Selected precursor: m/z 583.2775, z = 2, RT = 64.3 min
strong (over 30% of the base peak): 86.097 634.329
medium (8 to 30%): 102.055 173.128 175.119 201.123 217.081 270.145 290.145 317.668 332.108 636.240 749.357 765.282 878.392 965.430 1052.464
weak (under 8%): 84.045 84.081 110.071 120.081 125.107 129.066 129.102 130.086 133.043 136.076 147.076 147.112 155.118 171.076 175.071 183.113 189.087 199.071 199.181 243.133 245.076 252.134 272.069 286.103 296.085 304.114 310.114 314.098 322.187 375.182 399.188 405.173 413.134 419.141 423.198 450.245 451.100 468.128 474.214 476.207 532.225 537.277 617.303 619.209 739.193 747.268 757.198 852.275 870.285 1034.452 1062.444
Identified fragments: y1 +R (175.119), y2 +F (322.187), y4 +GA (450.245), y5 +S (537.277), y6 +P (634.329), y6(2+) (317.668), y7 +D (749.357), y7(2+) (375.182), y8 +E (878.392), y9 +S (965.430), y10 +S (1052.464), b2 +LS (201.123), b5 +SED (532.225), y6-17 (617.303), y9-18(2+) (474.214), y10-18 (1034.452), b2-18 (183.113), b3-18 (270.145), b4-18 (399.188), a2 (173.128), internal-GA (129.066), internal-SS-28 (147.076), internal-SS (175.071), internal-SE-28 (189.087), internal-SE-18 (199.071), internal-SE (217.081), internal-ED (245.076), internal-SSE-18 (286.103), internal-SSE (304.114), internal-SED-18 (314.098), internal-SED (332.108), internal-SSED (419.141), E-18 immonium (84.045), L/I immonium (86.097), E immonium (102.055), F immonium (120.081)
Ranked matches: {"LSSEDPSGAFR": "99%"}
PTMs: none; Precursor mass error: -0.6 ppm; Matched intensity: 77%; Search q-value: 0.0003; Taxon: Mus musculus; Precursor neutral mass: 1164.540 Da
Probably co-isolated: EC[+57.0215]C[+57.0215]HGDLLEC[+57.0215]ADDR [z=3] - y2 (290.145), y3 (405.173), y4 (476.207), y5 (636.240), y6 (765.282)

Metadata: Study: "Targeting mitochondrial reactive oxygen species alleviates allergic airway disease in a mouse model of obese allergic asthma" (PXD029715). The study's record names Bos taurus and Mus musculus. Conditions of this sample: material: lung tissue; extract: DCP-Bio1 pull-down of cysteine-sulfenylated proteins. The protein sample was treated with trypsin for digestion. Instrument | Q Exactive Plus.